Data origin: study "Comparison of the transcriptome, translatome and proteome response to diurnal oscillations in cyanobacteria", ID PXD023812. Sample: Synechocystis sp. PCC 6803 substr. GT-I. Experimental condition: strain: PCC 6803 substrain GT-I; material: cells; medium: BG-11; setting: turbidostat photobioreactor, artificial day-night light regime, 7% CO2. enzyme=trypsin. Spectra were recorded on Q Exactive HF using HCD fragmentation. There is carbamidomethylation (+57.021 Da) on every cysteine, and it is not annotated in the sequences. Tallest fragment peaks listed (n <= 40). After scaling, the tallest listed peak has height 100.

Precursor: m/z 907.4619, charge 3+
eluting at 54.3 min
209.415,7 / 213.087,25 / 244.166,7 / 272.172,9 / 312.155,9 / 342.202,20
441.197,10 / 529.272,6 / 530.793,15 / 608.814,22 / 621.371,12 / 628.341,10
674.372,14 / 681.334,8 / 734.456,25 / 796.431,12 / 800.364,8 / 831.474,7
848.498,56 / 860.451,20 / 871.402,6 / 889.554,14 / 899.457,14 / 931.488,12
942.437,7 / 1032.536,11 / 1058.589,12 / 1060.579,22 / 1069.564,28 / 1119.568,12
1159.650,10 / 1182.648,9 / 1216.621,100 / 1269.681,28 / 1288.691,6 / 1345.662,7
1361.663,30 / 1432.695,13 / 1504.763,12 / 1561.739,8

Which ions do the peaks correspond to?
213.087 [internal PD], 312.155 [internal PDV], 441.197 [internal PDVE], 530.793 [b(10)++], 608.814 [y(11)++], 621.371 [b(6)], 674.372 [y(6)], 734.456 [b(7)], 831.474 [b(8)-NH3], 848.498 [b(8)], 860.451 [y(7)], 931.488 [y(8)], 1032.536 [y(9)], 1060.579 [b(10)], 1119.568 [y(10)], 1159.650 [b(11)], 1216.621 [y(11)], 1288.691 [b(12)], 1345.662 [y(12)], 1432.695 [y(13)], 1504.763 [b(14)], 1561.739 [y(14)]

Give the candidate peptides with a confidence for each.
LGHVTLLNPDVESEPSTAWAEDLVK
Match probability: 0.99